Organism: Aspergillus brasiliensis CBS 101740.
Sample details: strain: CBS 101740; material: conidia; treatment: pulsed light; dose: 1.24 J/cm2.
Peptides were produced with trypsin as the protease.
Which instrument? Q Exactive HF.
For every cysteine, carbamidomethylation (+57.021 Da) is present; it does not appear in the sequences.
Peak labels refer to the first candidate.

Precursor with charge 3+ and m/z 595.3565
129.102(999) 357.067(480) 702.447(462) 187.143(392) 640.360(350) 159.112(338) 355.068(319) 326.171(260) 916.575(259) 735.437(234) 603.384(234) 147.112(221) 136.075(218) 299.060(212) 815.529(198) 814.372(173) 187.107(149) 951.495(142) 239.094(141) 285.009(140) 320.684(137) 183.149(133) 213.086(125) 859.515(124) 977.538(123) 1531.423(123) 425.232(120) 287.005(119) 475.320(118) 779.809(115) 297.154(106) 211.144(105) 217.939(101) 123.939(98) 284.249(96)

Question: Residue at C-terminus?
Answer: K, lysine.

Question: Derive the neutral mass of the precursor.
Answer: The neutral mass is 1783.048 Da, from (m/z − 1.00728) × 3.

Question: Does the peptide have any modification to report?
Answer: The answer is no.

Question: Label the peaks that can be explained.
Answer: 147.112 (y1), 475.320 (y4), 603.384 (y5), 702.447 (y6), 815.529 (y7), 916.575 (y8), 187.107 (b2), 640.360 (b6), 320.684 (b6^2+), 129.102 (y1-18), 159.112 (a2), 326.171 (int. PLD)

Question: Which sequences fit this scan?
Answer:
- SVKPLDVETIVQSLKK (almost certain)